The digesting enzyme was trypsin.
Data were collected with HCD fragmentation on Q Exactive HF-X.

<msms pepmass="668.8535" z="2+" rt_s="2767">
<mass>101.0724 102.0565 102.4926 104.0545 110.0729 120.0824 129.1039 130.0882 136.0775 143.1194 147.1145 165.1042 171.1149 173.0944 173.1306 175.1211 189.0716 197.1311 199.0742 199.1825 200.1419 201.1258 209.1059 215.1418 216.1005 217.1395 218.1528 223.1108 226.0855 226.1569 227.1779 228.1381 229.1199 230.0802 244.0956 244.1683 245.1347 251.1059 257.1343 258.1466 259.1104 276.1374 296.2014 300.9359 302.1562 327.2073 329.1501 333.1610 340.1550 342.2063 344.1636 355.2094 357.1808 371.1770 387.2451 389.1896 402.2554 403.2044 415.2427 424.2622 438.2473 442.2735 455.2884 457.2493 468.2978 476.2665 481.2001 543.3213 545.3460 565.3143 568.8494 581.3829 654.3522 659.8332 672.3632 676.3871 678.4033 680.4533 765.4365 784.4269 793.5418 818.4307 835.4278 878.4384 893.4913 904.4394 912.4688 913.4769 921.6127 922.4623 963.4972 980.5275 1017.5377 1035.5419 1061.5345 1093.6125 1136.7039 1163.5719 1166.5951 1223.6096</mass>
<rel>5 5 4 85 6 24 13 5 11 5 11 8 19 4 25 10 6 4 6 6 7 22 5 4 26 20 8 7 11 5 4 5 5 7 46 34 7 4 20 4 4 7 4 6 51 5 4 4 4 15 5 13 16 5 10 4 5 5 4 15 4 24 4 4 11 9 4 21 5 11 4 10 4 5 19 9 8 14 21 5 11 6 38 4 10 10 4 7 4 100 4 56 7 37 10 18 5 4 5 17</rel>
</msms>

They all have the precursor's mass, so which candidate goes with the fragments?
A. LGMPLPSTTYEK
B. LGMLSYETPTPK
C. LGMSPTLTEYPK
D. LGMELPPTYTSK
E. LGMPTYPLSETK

B

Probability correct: 99%
Fragment matches: 147.1145: y(1) | 244.1683: y(2) | 442.2735: y(4) | 543.3213: y(5) | 672.3632: y(6) | 835.4278: y(7) | 922.4623: y(8) | 1035.5419: y(9) | 1166.5951: y(10) | 1223.6096: y(11) | 171.1149: b(2) | 302.1562: b(3) | 415.2427: b(4) | 129.1039: y(1)-H2O | 130.0882: y(1)-NH3 | 226.1569: y(2)-H2O | 327.2073: y(3)-H2O | 424.2622: y(4)-H2O | 654.3522: y(6)-H2O | 1017.5377: y(9)-H2O | 143.1194: a(2) | 387.2451: a(4) | 189.0716: int GM | 217.1395: int ML-CO | 223.1108: int SY-CO | 245.1347: int ML | 251.1059: int SY | 389.1896: int GMLS | 481.2001: int SYET | 102.0565: imm E | 104.0545: imm M | 136.0775: imm Y
Apparently also in the isolation window: SLTNQLVILHAK (2+), giving 201.1258: b(2) | 218.1528: y(2) | 468.2978: y(4) | 581.3829: y(5) | 680.4533: y(6) | 793.5418: y(7)